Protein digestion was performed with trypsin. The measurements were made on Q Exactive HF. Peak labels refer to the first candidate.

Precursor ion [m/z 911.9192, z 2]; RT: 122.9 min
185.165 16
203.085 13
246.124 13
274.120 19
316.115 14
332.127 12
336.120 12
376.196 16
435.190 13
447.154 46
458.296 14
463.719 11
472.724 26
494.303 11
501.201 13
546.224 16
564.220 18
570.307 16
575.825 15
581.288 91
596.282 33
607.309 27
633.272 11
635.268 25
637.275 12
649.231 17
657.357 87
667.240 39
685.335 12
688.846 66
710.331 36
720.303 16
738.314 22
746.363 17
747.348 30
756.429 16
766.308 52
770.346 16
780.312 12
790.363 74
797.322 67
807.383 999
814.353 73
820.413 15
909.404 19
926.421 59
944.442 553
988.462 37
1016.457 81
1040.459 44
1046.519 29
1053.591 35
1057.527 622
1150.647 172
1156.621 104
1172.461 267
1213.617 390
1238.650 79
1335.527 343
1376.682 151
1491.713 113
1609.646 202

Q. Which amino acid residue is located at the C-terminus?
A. Arginine (R).

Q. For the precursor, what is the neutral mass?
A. 1821.824 Da; that is (m/z − 1.00728) times 2.

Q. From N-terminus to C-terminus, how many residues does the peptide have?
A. Length: 16 residues.

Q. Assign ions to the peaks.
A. 581.288 (y5+); 710.331 (y6+); 807.383 (y7+); 944.442 (y8+); 472.724 (y8++); 1057.527 (y9+); 1213.617 (y11+); 607.309 (y11++); 1376.682 (y12+); 688.846 (y12++); 1491.713 (y13+); 746.363 (y13++); 203.085 (b2+); 332.127 (b3+); 447.154 (b4+); 667.240 (b6+); 766.308 (b7+); 1016.457 (b9+); 376.196 (y3-NH3+); 790.363 (y7-NH3+); 463.719 (y8-H2O++); 649.231 (b6-H2O+); 738.314 (a7+); 988.462 (a9+); 316.115 (internal AED); 336.120 (internal DYG); 435.190 (internal DYGV); 633.272 (internal PEGMAF)

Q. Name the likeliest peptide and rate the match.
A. MAEDYGVLHPEGMAFR (confidence 99%)